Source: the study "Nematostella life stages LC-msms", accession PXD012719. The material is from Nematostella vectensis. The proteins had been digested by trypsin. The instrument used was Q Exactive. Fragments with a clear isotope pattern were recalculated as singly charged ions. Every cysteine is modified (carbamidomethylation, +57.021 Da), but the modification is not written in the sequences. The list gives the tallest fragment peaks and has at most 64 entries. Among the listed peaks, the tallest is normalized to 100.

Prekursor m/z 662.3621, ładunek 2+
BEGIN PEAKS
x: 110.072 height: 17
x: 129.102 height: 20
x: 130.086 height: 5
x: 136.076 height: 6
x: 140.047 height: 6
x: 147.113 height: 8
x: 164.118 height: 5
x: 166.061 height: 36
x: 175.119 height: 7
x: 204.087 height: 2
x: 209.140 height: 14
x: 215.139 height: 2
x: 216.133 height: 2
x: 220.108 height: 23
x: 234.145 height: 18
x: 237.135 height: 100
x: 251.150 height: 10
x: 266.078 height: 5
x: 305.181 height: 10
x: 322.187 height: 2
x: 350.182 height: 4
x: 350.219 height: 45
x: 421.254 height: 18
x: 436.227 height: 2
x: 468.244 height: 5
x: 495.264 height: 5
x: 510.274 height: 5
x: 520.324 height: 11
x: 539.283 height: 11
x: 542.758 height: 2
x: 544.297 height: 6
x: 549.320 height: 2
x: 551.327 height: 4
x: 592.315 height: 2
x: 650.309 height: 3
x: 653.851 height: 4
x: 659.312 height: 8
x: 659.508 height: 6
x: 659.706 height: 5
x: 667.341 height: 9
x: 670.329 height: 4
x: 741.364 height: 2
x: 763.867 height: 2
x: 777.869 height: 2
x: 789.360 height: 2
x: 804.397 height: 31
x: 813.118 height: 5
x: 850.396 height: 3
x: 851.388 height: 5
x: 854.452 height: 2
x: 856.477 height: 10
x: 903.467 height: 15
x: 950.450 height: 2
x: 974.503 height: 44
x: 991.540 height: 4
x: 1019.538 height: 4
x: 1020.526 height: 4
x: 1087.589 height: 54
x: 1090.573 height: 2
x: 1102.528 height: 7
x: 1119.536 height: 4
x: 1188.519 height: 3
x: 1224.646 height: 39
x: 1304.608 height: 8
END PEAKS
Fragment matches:
147.113 → y1 +K
234.145 → y2 +S
305.181 → y3 +A
468.244 → y4 +Y
539.283 → y5 +A
667.341 → y6 +Q
804.397 → y7 +H
903.467 → y8 +V
974.503 → y9 +A
1087.589 → y10 +L
544.297 → y10++
1224.646 → y11 +H
237.135 → b2 +VH
350.219 → b3 +L
421.254 → b4 +A
520.324 → b5 +V
856.477 → b8 +HQA
1019.538 → b9 +Y
510.274 → b9++
1090.573 → b10 +A
129.102 → y1-H2O
130.086 → y1-NH3
216.133 → y2-H2O
650.309 → y6-NH3
209.140 → a2
991.540 → a9
653.851 → p-NH3++
251.150 → internal HL
322.187 → internal HLA
436.227 → internal AVHQ
110.072 → imm H
136.076 → imm Y
Call: VHLAVHQAYASK [0.99]
Modifications: none
Theoretical neutral mass: 1322.7095 Da
Mass error: +0.1 ppm
Intensity explained: 75%
Source protein: Uncharacterized protein (NEMVEDRAFT_v1g242245, A7S1R9)
Residues: 329-340
Species: Nematostella vectensis
Observed mass: 1322.710 Da